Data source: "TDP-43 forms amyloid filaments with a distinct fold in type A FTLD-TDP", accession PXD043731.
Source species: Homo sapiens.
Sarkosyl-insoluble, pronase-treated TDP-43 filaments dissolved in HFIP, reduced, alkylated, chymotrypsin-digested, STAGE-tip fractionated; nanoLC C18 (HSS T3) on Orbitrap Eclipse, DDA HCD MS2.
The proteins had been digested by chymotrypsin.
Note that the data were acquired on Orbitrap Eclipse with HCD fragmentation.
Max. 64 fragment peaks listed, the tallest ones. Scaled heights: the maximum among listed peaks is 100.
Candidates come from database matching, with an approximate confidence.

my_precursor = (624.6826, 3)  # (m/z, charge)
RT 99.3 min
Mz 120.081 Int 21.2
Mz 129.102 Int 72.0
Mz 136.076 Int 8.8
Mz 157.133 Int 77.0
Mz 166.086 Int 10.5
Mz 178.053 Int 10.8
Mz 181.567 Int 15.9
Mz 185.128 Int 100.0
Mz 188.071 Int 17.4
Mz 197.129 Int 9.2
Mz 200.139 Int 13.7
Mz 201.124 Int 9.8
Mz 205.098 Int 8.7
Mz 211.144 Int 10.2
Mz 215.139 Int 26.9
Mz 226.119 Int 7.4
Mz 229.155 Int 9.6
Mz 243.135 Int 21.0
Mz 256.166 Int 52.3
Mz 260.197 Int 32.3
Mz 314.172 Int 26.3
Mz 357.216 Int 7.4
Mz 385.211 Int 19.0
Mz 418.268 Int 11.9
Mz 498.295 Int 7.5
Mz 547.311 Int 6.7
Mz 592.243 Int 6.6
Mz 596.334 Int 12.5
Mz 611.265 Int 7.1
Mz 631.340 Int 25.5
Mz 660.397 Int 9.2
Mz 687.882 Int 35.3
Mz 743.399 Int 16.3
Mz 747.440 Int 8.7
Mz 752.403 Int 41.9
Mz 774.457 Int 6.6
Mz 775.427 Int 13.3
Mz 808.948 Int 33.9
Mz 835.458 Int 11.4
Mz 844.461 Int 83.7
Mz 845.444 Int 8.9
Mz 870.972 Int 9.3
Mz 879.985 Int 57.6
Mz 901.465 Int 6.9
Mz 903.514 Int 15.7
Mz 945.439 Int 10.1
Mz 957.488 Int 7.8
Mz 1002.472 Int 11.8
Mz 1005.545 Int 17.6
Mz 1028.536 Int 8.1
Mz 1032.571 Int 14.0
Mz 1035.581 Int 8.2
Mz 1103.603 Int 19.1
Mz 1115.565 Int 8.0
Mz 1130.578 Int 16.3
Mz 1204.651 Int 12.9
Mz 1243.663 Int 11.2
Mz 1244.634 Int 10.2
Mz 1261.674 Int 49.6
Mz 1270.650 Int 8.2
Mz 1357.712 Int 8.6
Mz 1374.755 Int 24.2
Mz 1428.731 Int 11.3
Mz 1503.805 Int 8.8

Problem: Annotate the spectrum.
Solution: 260.20 y2; 418.27 y4; 547.31 y5; 660.40 y6; 775.43 y7; 903.51 y8; 1032.57 y9; 1103.60 y10; 1204.65 y11; 1261.67 y12; 631.34 y12^2+; 1374.76 y13; 687.88 y13^2+; 1503.81 y14; 752.40 y14^2+; 808.95 y15^2+; 844.46 y16^2+; 879.99 y17^2+; 185.13 b2; 256.17 b3; 498.30 b5; 870.97 b17^2+; 201.12 y4-17^2+; 1243.66 y12-18; 1244.63 y12-17; 1357.71 y13-17; 743.40 y14-18^2+; 835.46 y16-18^2+; 157.13 a2; 200.14 internal AK; 215.14 internal LE-28; 243.14 internal LE; 314.17 internal ALE; 357.22 internal KDL; 385.21 internal AALE

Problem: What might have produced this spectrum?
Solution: IAALELGTAEKDLESAKL
P(correct): 99%

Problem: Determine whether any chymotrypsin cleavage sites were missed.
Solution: Missed cleavages: 3; C-terminal to L4, L6 and L13.